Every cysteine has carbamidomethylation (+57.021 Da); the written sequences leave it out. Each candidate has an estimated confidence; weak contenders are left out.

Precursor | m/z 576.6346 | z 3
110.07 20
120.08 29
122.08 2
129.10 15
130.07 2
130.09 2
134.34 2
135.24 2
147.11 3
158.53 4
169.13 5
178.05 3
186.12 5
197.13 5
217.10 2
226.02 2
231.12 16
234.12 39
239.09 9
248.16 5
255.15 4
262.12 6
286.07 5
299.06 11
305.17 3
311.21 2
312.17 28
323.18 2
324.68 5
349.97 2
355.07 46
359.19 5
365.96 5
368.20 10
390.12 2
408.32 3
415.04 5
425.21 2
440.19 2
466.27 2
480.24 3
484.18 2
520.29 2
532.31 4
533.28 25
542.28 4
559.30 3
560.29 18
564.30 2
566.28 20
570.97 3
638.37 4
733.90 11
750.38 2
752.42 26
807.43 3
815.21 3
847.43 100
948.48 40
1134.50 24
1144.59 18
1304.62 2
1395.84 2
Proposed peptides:
- NFGKHPVTPW(diox)GVQTK | 0.90
Error: +1.7 ppm
Bonds covered: 9 of 14
Source protein: Large ribosomal subunit protein uL2 (rplB, P60424)
Location: 239-253
Taxon: Escherichia coli
Measured neutral mass: 1726.882 Da
Residues the ladder does not order: G3-H5, P6-V7, G11-Q13
Fragment assignments: 147.11 (y1), 248.16 (y2), 532.31 (y5), 750.38 (y6), 847.43 (y7), 948.48 (y8), 1144.59 (y10), 733.90 (y13++), 807.43 (y14++), 262.12 (b2), 129.10 (y1-H2O), 130.09 (y1-NH3), 359.19 (y3-NH3), 566.28 (b5-H2O), 234.12 (a2), 570.97 (prec-NH3+++), 169.13 (internal PV-CO), 186.12 (internal GK), 197.13 (internal PV), 323.18 (internal GKH), 110.07 (imm(H)), 120.08 (imm(F))

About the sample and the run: Species sampled: Escherichia coli. Sample conditions: strain: chi1488 (minicell-producing); material: minicells (cell poles); extract: anti-GFP pull-down of MS2-GFP-bound RNA, on-bead tryptic digest. The digestion used trypsin. The mass spectrometer was Q Exactive Plus. The software merged each recognised isotope cluster into one peak at charge 1.